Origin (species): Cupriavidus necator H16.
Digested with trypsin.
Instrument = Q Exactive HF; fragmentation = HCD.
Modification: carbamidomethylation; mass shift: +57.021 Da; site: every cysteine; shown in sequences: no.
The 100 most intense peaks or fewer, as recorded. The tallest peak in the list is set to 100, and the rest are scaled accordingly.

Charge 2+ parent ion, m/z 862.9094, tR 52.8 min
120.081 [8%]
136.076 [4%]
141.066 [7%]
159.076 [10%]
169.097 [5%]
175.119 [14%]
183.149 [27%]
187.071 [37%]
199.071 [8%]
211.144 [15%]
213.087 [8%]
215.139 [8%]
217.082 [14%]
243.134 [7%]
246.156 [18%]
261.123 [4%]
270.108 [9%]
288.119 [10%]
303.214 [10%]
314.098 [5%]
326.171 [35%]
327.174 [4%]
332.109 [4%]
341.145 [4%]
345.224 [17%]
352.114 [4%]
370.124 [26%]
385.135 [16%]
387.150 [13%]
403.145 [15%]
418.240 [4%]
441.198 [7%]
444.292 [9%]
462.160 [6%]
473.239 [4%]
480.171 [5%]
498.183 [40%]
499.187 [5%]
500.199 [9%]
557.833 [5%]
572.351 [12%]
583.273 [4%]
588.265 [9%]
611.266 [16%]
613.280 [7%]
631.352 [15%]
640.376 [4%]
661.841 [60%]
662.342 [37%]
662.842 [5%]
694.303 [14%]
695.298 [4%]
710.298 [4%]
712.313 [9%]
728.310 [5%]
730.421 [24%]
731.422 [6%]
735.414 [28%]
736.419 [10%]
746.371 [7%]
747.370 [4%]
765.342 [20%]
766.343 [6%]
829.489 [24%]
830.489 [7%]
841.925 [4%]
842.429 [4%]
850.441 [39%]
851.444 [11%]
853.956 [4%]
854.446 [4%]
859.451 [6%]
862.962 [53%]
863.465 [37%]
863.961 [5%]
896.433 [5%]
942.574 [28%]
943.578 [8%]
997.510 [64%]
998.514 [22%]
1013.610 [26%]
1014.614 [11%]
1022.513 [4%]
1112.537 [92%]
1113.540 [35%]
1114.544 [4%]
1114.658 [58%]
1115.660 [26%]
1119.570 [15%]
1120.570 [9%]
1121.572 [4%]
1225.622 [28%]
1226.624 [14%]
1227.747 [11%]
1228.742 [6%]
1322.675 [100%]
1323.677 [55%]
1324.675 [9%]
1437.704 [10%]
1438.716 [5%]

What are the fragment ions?
1322.675 → y11
1112.537 → y9
997.510 → y8
661.841 → y11++
1323.677 → y11 13C
850.441 → y7
662.342 → y11++ 13C
187.071 → b2
1113.540 → y9 13C
326.171 → DPL internal
1225.622 → y10
735.414 → y6
183.149 → PL-CO internal
998.514 → y8 13C
246.156 → y2
345.224 → y3
385.135 → b4-H2O
403.145 → b4
211.144 → PL internal
217.082 → DT internal
1226.624 → y10 13C
175.119 → y1
572.351 → y5
851.444 → y7 13C
159.076 → a2
1437.704 → y12
288.119 → b3
736.419 → y6 13C
588.265 → PLDFD internal
500.199 → b5
444.292 → y4
270.108 → b3-H2O
1324.675 → y11 13C2
199.071 → DT-H2O internal
120.081 → imm(F)
213.087 → DP internal
613.280 → b6
441.198 → DPLD internal
662.842 → y11++ 13C2
1438.716 → y12 13C
314.098 → DTD-H2O internal
728.310 → b7
327.174 → DPL internal 13C
136.076 → imm(Y)
1114.544 → y9 13C2
332.109 → DTD internal
710.298 → b7-H2O
473.239 → PLDF internal

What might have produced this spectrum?
ADTDPLDFDYQVVAR, high, 99%

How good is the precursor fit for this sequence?
The deviation from the calculated m/z of 862.9099 is -0.6 ppm.

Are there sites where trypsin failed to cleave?
Zero missed sites.

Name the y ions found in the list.
y1, y2, y3, y4, y5, y6, y7, y8, y9, y10, y11 and y12.